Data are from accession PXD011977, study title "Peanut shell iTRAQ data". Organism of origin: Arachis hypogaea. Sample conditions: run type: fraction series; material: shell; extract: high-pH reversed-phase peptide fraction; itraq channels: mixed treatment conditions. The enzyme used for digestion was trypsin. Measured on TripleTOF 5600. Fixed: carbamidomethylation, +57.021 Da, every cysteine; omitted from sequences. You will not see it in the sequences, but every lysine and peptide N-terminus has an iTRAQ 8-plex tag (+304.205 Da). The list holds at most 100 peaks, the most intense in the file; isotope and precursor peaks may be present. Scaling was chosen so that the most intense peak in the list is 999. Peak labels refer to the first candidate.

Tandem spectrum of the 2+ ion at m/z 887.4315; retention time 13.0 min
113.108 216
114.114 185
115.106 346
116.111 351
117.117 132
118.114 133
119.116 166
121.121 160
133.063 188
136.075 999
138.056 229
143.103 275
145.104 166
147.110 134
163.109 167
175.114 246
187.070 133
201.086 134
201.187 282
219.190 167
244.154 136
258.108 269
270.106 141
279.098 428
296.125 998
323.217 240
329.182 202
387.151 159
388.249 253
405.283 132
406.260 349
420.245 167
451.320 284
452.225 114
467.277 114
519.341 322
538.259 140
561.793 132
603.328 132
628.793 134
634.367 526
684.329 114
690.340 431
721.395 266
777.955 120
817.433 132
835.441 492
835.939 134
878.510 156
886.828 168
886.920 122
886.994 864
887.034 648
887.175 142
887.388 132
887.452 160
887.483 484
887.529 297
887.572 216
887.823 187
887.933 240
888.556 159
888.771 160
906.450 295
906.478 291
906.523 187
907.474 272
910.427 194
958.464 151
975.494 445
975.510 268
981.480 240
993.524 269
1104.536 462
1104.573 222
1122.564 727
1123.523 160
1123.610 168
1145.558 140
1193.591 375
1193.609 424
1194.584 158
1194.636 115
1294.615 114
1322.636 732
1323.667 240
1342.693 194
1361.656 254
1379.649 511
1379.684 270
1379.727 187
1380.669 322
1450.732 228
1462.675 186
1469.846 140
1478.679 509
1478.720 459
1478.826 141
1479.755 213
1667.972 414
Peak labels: 133.063 [y_1]; 296.125 [y_2]; 406.260 [b_1]; 519.341 [b_2]; 634.367 [b_3]; 721.395 [b_4]; 835.441 [b_5]; 906.478 [b_6]; 993.524 [b_7]; 1122.564 [b_8]; 1193.591 [b_9]; 1322.636 [b_10]; 1379.649 [b_11]; 1478.720 [b_12]; 279.098 [y_2-17]; 817.433 [b_5-18]; 975.510 [b_7-18]; 1104.536 [b_8-18]; 1361.656 [b_11-18]; 1450.732 [a_12]; 187.070 [internal EG]; 201.086 [internal EA]; 258.108 [internal AEG]; 387.151 [internal EAEG]; 136.075 [Imm-Y]; 113.108 [tag reporter]; 114.114 [tag reporter]; 115.106 [tag reporter]; 116.111 [tag reporter]; 117.117 [tag reporter]; 118.114 [tag reporter]; 119.116 [tag reporter]; 121.121 [tag reporter]; 907.474 [b_6 M+1]; 1194.584 [b_9 M+1]
First choice: TIDSNASEAEGVYN (almost certain)
Modified residues: only the fixed ones
Chemical formula: C67[13C]7H116N19[15N]O30
Precursor mass error: +6.4 ppm
Share of listed intensity explained: 45%
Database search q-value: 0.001
Protein match: Uncharacterized protein (Ahy_A04g017076, A0A445D9V9)
Neutral mass: 1772.848 Da
Termini: one end was not made by the enzyme
Residues the ladder does not order: none